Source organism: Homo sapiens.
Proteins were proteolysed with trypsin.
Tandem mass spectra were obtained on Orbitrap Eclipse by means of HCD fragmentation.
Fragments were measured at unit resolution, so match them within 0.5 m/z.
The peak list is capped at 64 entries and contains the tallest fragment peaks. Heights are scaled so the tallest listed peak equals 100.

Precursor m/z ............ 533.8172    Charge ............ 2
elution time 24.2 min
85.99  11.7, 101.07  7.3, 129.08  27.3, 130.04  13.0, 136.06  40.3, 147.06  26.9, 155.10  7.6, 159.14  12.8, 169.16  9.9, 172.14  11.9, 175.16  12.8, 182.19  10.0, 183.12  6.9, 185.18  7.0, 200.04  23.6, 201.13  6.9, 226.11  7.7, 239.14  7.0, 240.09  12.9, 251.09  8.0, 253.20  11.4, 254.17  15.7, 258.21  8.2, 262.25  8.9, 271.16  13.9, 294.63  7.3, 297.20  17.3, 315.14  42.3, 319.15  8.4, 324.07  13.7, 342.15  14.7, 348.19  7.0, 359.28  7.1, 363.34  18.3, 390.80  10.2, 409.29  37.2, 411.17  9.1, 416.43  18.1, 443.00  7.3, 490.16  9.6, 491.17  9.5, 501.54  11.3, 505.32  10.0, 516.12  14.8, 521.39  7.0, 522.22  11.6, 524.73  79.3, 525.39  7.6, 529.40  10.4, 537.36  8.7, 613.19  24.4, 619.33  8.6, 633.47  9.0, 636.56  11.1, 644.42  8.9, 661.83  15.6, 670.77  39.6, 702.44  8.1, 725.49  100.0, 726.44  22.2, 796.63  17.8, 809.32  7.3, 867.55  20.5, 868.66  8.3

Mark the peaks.
- immonium L/I, 85.99
- a1, 101.07
- y1-H2O, 129.08
- y1, 147.06
- a2, 172.14
- b2-H2O, 182.19
- b2, 200.04
- b3-H2O, 253.20
- b3-NH3, 254.17
- b3, 271.16
- y3-H2O, 297.20
- y3, 315.14
- b4-H2O, 324.07
- b4, 342.15
- y7²⁺, 363.34
- y4, 416.43
- b6-NH3, 521.39
- precursor-H2O²⁺, 524.73
- y5, 529.40
- b7-H2O, 633.47
- y7, 725.49
- y7 iso1, 726.44
- y8, 796.63
- y9, 867.55
- y9 iso1, 868.66

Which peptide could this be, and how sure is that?
QAAAPVLTPAK
Assignment confidence: confident, 99%
Other contenders: n/a

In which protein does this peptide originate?
Dolichyl-diphosphooligosaccharide--protein glycosyltransferase subunit KCP2 (KRTCAP2, Q8N6L1), residues 117 to 127.

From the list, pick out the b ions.
b2, b3 and b4.